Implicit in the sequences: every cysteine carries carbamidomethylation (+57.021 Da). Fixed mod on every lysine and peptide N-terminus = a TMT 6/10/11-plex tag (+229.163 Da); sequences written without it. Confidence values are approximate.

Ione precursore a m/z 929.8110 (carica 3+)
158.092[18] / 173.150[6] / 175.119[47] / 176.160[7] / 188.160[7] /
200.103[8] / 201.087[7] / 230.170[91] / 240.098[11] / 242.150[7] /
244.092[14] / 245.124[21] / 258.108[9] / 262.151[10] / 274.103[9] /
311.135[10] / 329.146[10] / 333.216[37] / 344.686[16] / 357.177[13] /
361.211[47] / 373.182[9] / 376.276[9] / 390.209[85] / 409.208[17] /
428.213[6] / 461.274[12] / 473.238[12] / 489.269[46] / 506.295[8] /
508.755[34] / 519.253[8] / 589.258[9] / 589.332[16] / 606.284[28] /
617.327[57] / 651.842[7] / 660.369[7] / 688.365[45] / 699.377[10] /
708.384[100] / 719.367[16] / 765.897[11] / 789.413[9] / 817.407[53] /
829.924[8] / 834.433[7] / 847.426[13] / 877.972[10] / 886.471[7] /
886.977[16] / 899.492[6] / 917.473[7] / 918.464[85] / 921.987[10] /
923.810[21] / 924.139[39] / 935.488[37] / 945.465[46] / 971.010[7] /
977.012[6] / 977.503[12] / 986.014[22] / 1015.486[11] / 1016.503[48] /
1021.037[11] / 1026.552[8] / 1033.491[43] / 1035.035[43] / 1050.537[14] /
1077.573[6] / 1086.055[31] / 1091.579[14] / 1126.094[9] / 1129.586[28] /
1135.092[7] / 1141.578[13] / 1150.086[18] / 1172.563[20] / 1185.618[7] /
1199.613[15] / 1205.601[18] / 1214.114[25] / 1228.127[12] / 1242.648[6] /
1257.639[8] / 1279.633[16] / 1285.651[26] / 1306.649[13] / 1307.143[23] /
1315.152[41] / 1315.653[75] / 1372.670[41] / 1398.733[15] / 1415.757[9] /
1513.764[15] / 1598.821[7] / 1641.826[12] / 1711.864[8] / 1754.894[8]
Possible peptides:
1. MQQAEQALQDILRDAQISEGASR (0.99)
Chemical formula: C112[13C]4H196N35[15N]O41S
Monoisotopic mass: 2786.4184 Da
Intensity explained: 83%
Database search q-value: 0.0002
From protein: Laminin subunit gamma-2 (LAMC2, Q13753)
Residues: 653-675
Species: Homo sapiens
Observed mass: 2786.411 Da
Assignments: y1-NH3 158.092, y1 175.119, internal-QA 200.103, internal-AE 201.087, cleaved tag 230.170, internal-EQ-H2O 240.098, internal-LQ 242.150, internal-QD 244.092, y2-NH3 245.124, internal-EQ 258.108, y2 262.151, internal-SEG 274.103, internal-QAE-H2O 311.135, internal-QAE 329.146, a1 333.216, internal-LQD 357.177, b1 361.211, y4-NH3 373.182, y4 390.209, internal-ALQD 428.213, a2 461.274, b2 489.269, y5 519.253, y6-NH3 589.258, a3 589.332, y6 606.284, b3 617.327, y12(2+) 651.842, a4 660.369, b4 688.365, y13-H2O(2+) 699.377, y13(2+) 708.384, y7 719.367, y14(2+) 765.897, a5 789.413, b5 817.407, y15(2+) 829.924, y8 847.426, b13(2+) 877.972, y16(2+) 886.471, a6 917.473, y9 918.464, y17(2+) 921.987, prec-H2O(3+) 923.810, prec-NH3(3+) 924.139, b14(2+) 935.488, b6 945.465, b15(2+) 971.010, y18-H2O(2+) 977.012, y18-NH3(2+) 977.503, y18(2+) 986.014, y10-H2O 1015.486, b7 1016.503, y10 1033.491, b16(2+) 1035.035, y19(2+) 1050.537, y20(2+) 1086.055, b17(2+) 1091.579, b18-H2O(2+) 1126.094, b8 1129.586, b18(2+) 1135.092, y21-NH3(2+) 1141.578, y21(2+) 1150.086, y11-NH3 1172.563, b19(2+) 1199.613, y22-NH3(2+) 1205.601, y22(2+) 1214.114, b20(2+) 1228.127, b9 1257.639, y12-NH3 1285.651, b10 1372.670, y13-NH3 1398.733, y13 1415.757, y14-NH3 1513.764, y15-NH3 1641.826, y16-NH3 1754.894

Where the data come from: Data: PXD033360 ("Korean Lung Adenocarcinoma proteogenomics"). The sample was obtained from Homo sapiens. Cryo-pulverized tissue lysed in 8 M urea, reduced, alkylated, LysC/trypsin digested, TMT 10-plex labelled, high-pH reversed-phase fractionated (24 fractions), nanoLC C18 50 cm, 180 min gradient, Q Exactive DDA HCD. Cleaved with trypsin. Precursors were fragmented using HCD; instrument: Q Exactive.